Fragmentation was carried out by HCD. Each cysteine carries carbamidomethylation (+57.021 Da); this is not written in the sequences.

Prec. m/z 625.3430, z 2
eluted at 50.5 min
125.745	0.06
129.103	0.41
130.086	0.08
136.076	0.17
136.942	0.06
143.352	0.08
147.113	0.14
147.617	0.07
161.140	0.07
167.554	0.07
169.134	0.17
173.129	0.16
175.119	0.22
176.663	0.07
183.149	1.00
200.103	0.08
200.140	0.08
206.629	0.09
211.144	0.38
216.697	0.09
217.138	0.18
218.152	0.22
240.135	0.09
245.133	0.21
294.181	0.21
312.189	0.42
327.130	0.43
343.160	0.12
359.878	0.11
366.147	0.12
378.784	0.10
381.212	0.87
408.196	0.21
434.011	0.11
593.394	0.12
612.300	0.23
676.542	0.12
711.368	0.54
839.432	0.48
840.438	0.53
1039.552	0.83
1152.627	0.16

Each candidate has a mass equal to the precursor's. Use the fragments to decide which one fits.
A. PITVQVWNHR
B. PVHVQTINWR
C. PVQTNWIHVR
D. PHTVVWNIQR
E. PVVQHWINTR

Candidate A. b and y ions with a match: 8 for A, 2 for B, 3 for C, 2 for D and 2 for E.

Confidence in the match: very high, 99%
Annotation: 175.119 [y1], 183.149 [a2], 211.144 [b2], 294.181 [b3-H2O], 312.189 [b3], 612.300 [y4], 711.368 [y5], 839.432 [y6], 1039.552 [y8], 1152.627 [y9]